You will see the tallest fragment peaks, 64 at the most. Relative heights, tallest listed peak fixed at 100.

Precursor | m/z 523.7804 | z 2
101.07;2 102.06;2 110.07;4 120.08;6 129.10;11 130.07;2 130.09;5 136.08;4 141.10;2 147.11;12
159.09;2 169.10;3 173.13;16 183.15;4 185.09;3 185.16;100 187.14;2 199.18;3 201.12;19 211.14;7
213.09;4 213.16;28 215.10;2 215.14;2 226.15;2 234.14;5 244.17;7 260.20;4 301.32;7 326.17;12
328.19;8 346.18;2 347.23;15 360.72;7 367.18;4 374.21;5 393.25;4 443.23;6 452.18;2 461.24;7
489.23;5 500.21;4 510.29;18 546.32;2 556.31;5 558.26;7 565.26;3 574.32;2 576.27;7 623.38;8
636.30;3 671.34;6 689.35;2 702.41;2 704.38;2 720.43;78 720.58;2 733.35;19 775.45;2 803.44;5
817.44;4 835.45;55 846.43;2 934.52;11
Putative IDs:
1. SLLPALCDSK | very strong
Mods: none | Molecular formula: C45H79N11O15S | Calculated monoisotopic mass: 1045.5478 Da | Precursor error: -1.5 ppm | Taxon: Mus musculus | Termini: one end was not made by the enzyme | Residues whose order the peaks leave open: S1-L2, C7-D8
Marked peaks: y1 (147.11) | y2 (234.14) | y4 (452.18) | y5 (565.26) | y6 (636.30) | y7 (733.35) | y7++ (367.18) | y8 (846.43) | b2 (201.12) | y1-H2O (129.10) | y1-NH3 (130.09) | b4-H2O (393.25) | a2 (173.13)

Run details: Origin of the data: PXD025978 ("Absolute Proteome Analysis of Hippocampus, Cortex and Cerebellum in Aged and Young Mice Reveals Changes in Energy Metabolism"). The biological material was derived from Mus musculus. Digestion enzyme: trypsin. Acquisition: HCD on Q Exactive HF.